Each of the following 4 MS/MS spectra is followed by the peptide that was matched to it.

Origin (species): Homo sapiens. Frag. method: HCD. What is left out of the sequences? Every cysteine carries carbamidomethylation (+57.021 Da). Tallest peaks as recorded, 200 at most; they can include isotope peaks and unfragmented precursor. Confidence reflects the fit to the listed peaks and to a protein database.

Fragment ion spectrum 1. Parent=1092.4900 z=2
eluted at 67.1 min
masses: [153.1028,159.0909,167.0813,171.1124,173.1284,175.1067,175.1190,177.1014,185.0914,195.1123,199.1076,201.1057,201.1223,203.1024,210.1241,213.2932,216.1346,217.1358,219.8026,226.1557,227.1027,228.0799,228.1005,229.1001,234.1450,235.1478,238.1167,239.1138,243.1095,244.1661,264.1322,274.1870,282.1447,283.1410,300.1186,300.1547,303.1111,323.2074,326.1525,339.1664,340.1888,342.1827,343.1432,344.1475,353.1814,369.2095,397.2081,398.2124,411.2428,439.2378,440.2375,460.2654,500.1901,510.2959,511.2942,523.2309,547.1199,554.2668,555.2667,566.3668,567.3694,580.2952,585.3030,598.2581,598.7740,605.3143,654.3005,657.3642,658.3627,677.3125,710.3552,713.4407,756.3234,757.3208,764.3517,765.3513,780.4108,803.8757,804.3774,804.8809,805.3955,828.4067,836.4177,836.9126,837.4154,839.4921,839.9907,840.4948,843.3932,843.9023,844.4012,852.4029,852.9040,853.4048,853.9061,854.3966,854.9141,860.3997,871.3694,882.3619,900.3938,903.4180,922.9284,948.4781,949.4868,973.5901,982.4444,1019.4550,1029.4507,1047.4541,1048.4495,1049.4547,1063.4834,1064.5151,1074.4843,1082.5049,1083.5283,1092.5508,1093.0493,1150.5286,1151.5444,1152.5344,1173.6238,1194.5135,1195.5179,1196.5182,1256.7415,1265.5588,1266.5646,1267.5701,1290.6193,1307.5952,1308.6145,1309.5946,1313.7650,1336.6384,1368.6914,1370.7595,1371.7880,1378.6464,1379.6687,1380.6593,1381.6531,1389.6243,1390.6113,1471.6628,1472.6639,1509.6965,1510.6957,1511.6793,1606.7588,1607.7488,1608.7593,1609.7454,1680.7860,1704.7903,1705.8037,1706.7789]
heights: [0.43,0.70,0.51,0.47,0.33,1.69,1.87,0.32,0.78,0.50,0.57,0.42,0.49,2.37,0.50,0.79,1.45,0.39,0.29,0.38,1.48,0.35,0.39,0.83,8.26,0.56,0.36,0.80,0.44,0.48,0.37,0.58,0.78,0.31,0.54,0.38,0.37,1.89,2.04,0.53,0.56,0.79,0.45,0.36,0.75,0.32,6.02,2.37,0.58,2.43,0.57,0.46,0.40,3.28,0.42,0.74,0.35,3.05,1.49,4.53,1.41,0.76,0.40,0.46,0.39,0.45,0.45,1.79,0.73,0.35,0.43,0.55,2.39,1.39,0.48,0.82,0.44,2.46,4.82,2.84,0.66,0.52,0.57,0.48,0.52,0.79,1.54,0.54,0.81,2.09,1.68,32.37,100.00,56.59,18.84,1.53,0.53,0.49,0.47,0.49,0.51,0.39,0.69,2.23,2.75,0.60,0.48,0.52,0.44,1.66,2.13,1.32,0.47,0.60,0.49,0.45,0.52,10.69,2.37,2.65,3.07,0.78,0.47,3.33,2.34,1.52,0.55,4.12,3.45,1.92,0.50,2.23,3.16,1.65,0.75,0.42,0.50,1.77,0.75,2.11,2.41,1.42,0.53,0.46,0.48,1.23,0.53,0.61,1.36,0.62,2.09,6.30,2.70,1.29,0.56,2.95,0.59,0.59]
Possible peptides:
1) YN[Deamidated]TTPPMLDSDGSFFLYSK 0.90
2) YNTTPPMLDSDGSFFLYSK with an M+1 precursor 0.05
Modifications: deamidation on N2 | Order not shown by the fragments: Y1-T4, S10-D11, G12-F14, S18-K19
Peaks accounted for for the leading candidate:
m/z 234.1450: y2+ +SK
m/z 397.2081: y3+ +Y
m/z 510.2959: y4+ +L
m/z 657.3642: y5+ +F
m/z 948.4781: y8+ +GSF
m/z 1150.5286: y10+ +SD
m/z 1265.5588: y11+ +D
m/z 1378.6464: y12+ +L
m/z 1509.6965: y13+ +M
m/z 1606.7588: y14+ +P
m/z 803.8757: y14++
m/z 852.4029: y15++ +P
m/z 216.1346: y2-H2O+
m/z 843.3932: y15-H2O++
m/z 843.9023: y15-NH3++
m/z 282.1447: int(TTP-H2O)
m/z 300.1547: int(TTP)
m/z 326.1525: int(PPM)
m/z 342.1827: int(PML)
m/z 439.2378: int(PPML)
m/z 554.2668: int(PPMLD)
m/z 217.1358: y2-H2O+ 13C
m/z 235.1478: y2+ 13C
m/z 398.2124: y3+ 13C
m/z 440.2375: int(PPML) 13C
m/z 555.2667: int(PPMLD) 13C
m/z 658.3627: y5+ 13C
m/z 844.4012: y15-NH3++ 13C
m/z 1266.5646: y11+ 13C
m/z 1267.5701: y11+ 13C2

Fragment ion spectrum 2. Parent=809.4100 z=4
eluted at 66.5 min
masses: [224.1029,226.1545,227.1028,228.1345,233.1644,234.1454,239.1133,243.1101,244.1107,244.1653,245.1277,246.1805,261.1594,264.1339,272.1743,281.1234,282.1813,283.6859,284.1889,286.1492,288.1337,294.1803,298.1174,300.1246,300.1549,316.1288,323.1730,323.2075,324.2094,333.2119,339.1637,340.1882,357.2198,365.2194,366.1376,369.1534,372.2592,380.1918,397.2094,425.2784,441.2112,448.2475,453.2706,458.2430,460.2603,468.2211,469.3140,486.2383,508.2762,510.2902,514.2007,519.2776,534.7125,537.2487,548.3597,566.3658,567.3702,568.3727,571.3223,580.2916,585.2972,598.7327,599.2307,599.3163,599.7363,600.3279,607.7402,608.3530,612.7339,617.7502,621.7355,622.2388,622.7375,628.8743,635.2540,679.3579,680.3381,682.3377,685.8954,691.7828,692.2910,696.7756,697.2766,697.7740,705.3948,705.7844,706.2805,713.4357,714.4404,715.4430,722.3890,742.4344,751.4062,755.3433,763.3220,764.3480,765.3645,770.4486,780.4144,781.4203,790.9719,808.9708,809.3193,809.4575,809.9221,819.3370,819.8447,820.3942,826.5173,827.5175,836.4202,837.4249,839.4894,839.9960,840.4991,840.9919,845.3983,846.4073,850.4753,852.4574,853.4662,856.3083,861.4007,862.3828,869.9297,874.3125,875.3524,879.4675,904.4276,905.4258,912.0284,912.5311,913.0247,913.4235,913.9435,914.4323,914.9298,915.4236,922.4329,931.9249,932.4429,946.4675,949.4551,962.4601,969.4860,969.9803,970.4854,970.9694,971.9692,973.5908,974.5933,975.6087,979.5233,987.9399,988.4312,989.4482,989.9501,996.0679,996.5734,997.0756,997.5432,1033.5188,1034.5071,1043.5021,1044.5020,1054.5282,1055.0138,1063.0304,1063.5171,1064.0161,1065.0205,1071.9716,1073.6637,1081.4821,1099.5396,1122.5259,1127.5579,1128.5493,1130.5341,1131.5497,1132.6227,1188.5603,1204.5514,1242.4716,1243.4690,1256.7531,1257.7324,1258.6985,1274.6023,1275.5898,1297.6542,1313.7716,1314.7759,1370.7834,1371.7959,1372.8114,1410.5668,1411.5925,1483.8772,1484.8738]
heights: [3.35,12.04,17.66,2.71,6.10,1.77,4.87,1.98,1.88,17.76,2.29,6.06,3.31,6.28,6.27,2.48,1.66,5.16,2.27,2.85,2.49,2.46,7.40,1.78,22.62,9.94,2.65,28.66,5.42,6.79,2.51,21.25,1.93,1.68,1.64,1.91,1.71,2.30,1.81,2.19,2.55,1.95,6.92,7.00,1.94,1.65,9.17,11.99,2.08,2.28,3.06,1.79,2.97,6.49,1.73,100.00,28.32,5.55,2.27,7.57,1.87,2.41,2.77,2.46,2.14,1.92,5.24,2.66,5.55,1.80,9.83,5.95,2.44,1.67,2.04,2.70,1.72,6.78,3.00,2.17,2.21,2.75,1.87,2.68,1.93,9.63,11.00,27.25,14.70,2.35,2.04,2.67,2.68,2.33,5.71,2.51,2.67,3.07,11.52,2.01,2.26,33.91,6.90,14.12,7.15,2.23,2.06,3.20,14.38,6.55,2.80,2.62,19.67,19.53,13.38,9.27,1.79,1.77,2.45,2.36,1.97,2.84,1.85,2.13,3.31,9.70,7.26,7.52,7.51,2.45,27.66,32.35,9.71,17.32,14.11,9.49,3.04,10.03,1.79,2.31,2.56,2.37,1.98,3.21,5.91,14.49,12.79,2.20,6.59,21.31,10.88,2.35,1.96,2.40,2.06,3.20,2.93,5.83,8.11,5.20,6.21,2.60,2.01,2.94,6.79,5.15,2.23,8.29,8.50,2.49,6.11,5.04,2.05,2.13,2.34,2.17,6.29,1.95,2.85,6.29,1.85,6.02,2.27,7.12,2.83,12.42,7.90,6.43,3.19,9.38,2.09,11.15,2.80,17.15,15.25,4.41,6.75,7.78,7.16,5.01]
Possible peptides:
1) [Acetyl]-RKCCVECPPCPAPPVAGPSVFLFPPKPK 0.90
Modifications: acetylation on the N-terminus | Order not shown by the fragments: R1-A12, V15-A16, P18-V20, P27-K28
Peaks accounted for:
m/z 244.1653: y2+ +PK
m/z 372.2592: y3+ +K
m/z 469.3140: y4+ +P
m/z 566.3658: y5+ +P
m/z 283.6859: y5++
m/z 713.4357: y6+ +F
m/z 357.2198: y6++
m/z 826.5173: y7+ +L
m/z 973.5908: y8+ +F
m/z 1256.7531: y11+ +PSV
m/z 628.8743: y11++
m/z 1313.7716: y12+ +G
m/z 1483.8772: y14+ +VA
m/z 742.4344: y14++
m/z 790.9719: y15++ +P
m/z 839.4894: y16++ +P
m/z 226.1545: y2-H2O+
m/z 819.3370: b13-NH3++
m/z 1122.5259: b20-H2O++
m/z 228.1345: int(VAG)
m/z 294.1803: int(PPV)
m/z 323.2075: int(PPK)
m/z 365.2194: int(APPV)
m/z 284.1889: y5++ 13C
m/z 324.2094: int(PPK) 13C
m/z 567.3702: y5+ 13C
m/z 568.3727: y5+ 13C2
m/z 714.4404: y6+ 13C
m/z 715.4430: y6+ 13C2
m/z 819.8447: b13-NH3++ 13C
m/z 827.5175: y7+ 13C
m/z 839.9960: y16++ 13C
m/z 840.4991: y16++ 13C2
m/z 974.5933: y8+ 13C
m/z 1314.7759: y12+ 13C
m/z 1484.8738: y14+ 13C

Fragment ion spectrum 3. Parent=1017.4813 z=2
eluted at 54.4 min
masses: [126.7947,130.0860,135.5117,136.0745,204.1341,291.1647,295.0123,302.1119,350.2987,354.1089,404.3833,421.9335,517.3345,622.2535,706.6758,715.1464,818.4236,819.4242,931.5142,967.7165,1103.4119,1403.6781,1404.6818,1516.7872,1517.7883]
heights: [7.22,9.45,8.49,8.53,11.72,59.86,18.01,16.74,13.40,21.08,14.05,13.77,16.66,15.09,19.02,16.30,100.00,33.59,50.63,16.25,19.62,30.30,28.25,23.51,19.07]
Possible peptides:
1) WDSELEDDLLGEDLLSGK 0.90
Modifications: none | Order not shown by the fragments: W1-D2, S3-E4, E6-L9, G11-D13, G17-K18
Peaks accounted for:
m/z 204.1341: y2+ +GK
m/z 291.1647: y3+ +S
m/z 517.3345: y5+ +LL
m/z 818.4236: y8+ +GED
m/z 931.5142: y9+ +L
m/z 1403.6781: y13+
m/z 1516.7872: y14+ +L
m/z 302.1119: b2+ +WD
m/z 130.0860: y1-NH3+
m/z 819.4242: y8+ 13C
m/z 1404.6818: y13+ 13C
m/z 1517.7883: y14+ 13C

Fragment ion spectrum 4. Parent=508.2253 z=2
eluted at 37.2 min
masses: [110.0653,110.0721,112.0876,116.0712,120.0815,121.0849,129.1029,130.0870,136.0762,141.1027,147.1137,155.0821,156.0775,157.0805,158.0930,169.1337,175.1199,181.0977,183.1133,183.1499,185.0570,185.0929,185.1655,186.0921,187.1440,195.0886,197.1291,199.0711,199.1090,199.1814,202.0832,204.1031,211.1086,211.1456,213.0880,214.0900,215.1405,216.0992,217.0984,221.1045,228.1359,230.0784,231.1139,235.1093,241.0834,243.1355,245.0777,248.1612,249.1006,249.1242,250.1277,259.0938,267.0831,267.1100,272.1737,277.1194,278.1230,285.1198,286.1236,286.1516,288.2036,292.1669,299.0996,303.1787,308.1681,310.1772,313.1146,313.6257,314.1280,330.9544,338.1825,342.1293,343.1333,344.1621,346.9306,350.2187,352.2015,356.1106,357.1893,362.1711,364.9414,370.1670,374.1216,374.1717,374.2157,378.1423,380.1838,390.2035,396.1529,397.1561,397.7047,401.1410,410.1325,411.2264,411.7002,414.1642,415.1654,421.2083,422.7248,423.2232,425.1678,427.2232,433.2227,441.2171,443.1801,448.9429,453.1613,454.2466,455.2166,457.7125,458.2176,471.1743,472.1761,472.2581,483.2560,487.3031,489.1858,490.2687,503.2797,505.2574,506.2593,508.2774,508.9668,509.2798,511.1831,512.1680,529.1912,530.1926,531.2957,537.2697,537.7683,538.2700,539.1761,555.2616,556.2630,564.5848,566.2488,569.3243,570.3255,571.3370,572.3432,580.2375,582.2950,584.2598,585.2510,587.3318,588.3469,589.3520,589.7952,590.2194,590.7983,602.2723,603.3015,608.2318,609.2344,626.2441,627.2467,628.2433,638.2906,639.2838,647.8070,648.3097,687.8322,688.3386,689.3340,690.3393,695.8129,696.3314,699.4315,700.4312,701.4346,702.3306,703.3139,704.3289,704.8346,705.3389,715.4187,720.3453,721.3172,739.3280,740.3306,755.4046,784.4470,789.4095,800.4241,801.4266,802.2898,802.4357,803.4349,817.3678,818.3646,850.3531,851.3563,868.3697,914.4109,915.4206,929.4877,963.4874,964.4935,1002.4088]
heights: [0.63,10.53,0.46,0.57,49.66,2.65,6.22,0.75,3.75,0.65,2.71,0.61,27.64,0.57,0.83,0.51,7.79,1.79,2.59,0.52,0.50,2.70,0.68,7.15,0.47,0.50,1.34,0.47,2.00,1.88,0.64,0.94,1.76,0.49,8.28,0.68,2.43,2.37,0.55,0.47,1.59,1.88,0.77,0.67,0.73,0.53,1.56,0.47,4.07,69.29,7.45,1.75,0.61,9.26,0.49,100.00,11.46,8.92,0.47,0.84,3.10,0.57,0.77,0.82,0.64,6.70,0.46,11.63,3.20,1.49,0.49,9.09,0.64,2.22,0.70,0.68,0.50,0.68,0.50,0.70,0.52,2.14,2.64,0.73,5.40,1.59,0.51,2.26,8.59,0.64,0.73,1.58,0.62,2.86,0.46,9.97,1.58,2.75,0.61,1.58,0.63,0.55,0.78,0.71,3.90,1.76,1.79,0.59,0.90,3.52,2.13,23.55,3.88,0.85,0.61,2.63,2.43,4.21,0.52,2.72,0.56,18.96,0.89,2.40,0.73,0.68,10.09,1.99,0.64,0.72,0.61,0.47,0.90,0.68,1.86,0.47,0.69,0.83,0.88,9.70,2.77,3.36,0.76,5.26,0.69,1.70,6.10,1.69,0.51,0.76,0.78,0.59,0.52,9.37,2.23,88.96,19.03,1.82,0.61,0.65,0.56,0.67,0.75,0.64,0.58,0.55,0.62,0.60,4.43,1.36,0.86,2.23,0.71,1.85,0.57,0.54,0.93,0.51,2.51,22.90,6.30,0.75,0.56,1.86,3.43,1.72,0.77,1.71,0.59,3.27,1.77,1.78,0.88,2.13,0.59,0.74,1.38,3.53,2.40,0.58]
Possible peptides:
1) FEIPDEEH 0.99
Modifications: none | Order not shown by the fragments: none
Peaks accounted for:
m/z 156.0775: y1+ +H
m/z 285.1198: y2+ +E
m/z 414.1642: y3+ +E
m/z 529.1912: y4+ +D
m/z 626.2441: y5+ +P
m/z 313.6257: y5++
m/z 739.3280: y6+ +I
m/z 370.1670: y6++
m/z 868.3697: y7+ +E
m/z 277.1194: b2+ +FE
m/z 390.2035: b3+ +I
m/z 267.1100: y2-H2O+
m/z 396.1529: y3-H2O+
m/z 511.1831: y4-H2O+
m/z 608.2318: y5-H2O+
m/z 721.3172: y6-H2O+
m/z 850.3531: y7-H2O+
m/z 249.1242: a2+
m/z 183.1499: int(IP-CO)
m/z 185.0929: int(PD-CO)
m/z 211.1456: int(IP)
m/z 213.0880: int(PD)
m/z 215.1405: int(EI-CO)
m/z 241.0834: int(EE-H2O)
m/z 243.1355: int(EI)
m/z 245.0777: int(DE)
m/z 259.0938: int(EE)
m/z 342.1293: int(PDE)
m/z 356.1106: int(DEE-H2O)
m/z 374.1216: int(DEE)
m/z 455.2166: int(EIPD)
m/z 471.1743: int(PDEE)
m/z 110.0721: H immonium
m/z 120.0815: F immonium
m/z 121.0849: F immonium 13C
m/z 157.0805: y1+ 13C
m/z 214.0900: int(PD) 13C
m/z 250.1277: a2+ 13C
m/z 278.1230: b2+ 13C
m/z 286.1236: y2+ 13C
m/z 314.1280: y5++ 13C
m/z 343.1333: int(PDE) 13C
m/z 397.1561: y3-H2O+ 13C
m/z 415.1654: y3+ 13C
m/z 472.1761: int(PDEE) 13C
m/z 530.1926: y4+ 13C
m/z 609.2344: y5-H2O+ 13C
m/z 627.2467: y5+ 13C
m/z 740.3306: y6+ 13C
m/z 851.3563: y7-H2O+ 13C